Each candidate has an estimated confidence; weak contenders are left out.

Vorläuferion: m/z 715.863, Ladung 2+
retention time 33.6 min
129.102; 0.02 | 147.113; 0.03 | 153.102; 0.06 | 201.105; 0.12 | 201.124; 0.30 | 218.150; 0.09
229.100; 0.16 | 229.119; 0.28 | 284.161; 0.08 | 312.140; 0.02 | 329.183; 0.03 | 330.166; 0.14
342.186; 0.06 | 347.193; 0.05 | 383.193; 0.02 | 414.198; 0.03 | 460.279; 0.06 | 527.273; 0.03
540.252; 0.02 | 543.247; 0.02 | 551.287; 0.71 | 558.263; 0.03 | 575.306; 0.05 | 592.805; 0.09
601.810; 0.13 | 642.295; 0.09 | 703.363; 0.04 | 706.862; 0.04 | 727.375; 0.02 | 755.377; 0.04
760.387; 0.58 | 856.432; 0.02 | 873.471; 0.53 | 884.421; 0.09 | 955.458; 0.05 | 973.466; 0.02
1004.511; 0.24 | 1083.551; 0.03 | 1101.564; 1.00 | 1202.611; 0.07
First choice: DLTPMIGQDIEAK
Chance of being right: 99%
Modified residues: none; Chemical formula: C61H103N15O22S; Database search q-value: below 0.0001; Protein: 30S ribosomal protein S1 (rpsA, A0A0D8FSJ1); Order taken from the database: D1-L2
What each peak is:
129.102; 0.02 [y1-H2O] | 147.113; 0.03 [y1] | 153.102; 0.06 [?] | 201.105; 0.12 [int(PM-CO)] | 201.124; 0.30 [a2] | 218.150; 0.09 [y2]
229.100; 0.16 [int(PM)] | 229.119; 0.28 [b2] | 284.161; 0.08 [?] | 312.140; 0.02 [?] | 329.183; 0.03 [y3-H2O] | 330.166; 0.14 [b3]
342.186; 0.06 [int(PMI)] | 347.193; 0.05 [y3] | 383.193; 0.02 [?] | 414.198; 0.03 [int(IGQD)] | 460.279; 0.06 [y4] | 527.273; 0.03 [?]
540.252; 0.02 [b5-H2O] | 543.247; 0.02 [?] | 551.287; 0.71 [y10++] | 558.263; 0.03 [b5] | 575.306; 0.05 [y5] | 592.805; 0.09 [y11-H2O++]
601.810; 0.13 [y11++] | 642.295; 0.09 [int(PMIGQD)] | 703.363; 0.04 [y6] | 706.862; 0.04 [precursor-H2O++] | 727.375; 0.02 [?] | 755.377; 0.04 [?]
760.387; 0.58 [y7] | 856.432; 0.02 [b8] | 873.471; 0.53 [y8] | 884.421; 0.09 [?] | 955.458; 0.05 [?] | 973.466; 0.02 [?]
1004.511; 0.24 [y9] | 1083.551; 0.03 [y10-H2O] | 1101.564; 1.00 [y10] | 1202.611; 0.07 [y11]

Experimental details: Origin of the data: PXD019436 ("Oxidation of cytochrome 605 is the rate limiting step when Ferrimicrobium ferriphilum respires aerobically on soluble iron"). Sample from Ferrimicrobium acidiphilum DSM 19497. Sample details: strain: DSM 19497; material: cells. Protease for the digest: trypsin. Spectra were acquired by HCD fragmentation; the instrument was Orbitrap Fusion.